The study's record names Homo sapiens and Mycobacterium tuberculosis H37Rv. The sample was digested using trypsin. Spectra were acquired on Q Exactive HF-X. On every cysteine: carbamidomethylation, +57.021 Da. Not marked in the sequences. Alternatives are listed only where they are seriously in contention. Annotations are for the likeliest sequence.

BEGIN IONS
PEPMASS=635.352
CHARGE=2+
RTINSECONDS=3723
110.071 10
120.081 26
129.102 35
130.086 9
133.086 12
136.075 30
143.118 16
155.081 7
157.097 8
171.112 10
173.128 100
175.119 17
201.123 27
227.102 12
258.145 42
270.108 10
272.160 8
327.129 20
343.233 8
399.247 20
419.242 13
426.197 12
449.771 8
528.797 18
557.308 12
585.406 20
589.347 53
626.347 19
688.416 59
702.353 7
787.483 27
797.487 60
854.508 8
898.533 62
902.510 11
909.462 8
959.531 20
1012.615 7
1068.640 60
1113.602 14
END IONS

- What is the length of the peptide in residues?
  13 residues in total.

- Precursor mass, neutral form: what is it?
  1268.689 Da, from (m/z − 1.00728) × 2.

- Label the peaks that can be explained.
  175.119 [y(1)], 419.242 [y(3)], 589.347 [y(5)], 688.416 [y(6)], 787.483 [y(7)], 902.510 [y(8)], 959.531 [y(9)], 528.797 [y(10)++], 1113.602 [y(11)], 557.308 [y(11)++], 157.097 [b(2)], 129.102 [a(2)], 626.347 [p-H2O++], 270.108 [internal-PGD], 327.129 [internal-GPGD]

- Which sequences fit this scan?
  1) GVGPGDVVGIMLR	0.99

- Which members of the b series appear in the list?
  b2.